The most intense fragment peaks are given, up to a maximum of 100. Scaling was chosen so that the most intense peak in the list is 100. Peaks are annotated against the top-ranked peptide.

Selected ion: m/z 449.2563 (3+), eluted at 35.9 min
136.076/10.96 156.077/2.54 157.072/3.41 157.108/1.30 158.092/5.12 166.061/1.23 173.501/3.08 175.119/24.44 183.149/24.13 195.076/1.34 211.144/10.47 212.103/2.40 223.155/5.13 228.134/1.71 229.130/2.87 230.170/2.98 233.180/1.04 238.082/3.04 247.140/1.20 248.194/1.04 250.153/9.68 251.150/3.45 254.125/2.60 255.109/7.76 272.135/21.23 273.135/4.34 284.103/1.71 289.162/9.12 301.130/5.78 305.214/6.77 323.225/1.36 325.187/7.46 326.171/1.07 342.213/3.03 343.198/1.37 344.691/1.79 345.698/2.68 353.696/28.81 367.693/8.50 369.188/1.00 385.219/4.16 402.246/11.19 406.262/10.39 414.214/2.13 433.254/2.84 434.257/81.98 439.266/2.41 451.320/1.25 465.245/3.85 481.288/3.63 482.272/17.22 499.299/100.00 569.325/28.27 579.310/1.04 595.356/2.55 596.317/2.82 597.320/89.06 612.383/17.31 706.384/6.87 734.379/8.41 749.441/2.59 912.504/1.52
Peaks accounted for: 175.12 y_1 | 289.16 y_2 | 402.25 y_3 | 499.30 y_4 | 250.15 y_4^2+ | 612.38 y_5 | 749.44 y_6 | 912.50 y_7 | 434.26 b_1 | 597.32 b_2 | 734.38 b_3 | 367.69 b_3^2+ | 157.11 y_1-H2O | 158.09 y_1-NH3 | 272.14 y_2-NH3 | 385.22 y_3-NH3 | 481.29 y_4-H2O | 482.27 y_4-NH3 | 595.36 y_5-NH3 | 579.31 b_2-H2O | 406.26 a_1 | 569.33 a_2 | 706.38 a_3 | 183.15 int LP-CO | 211.14 int LP | 223.16 int HL-CO | 228.13 int IN | 251.15 int HL | 273.14 int YH-CO | 301.13 int YH | 325.19 int PIN | 414.21 int YHL | 136.08 Y immonium | 305.21 tag ion
Call: [TMTpro]-EYHLPINR
Estimated probability: 0.99
Other candidates: none found
PTMs: a TMTpro tag on the N-terminus
Molecular formula: C55[13C]7H97N15[15N]2O16
Theoretical neutral mass: 1344.7475 Da
Intensity explained: 86%
Bond coverage: 7 of 7

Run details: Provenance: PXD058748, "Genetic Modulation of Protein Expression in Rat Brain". Sample from Rattus norvegicus. The sample: material: whole brain. For digestion, trypsin was used. Recorded with HCD fragmentation (instrument: Orbitrap Fusion).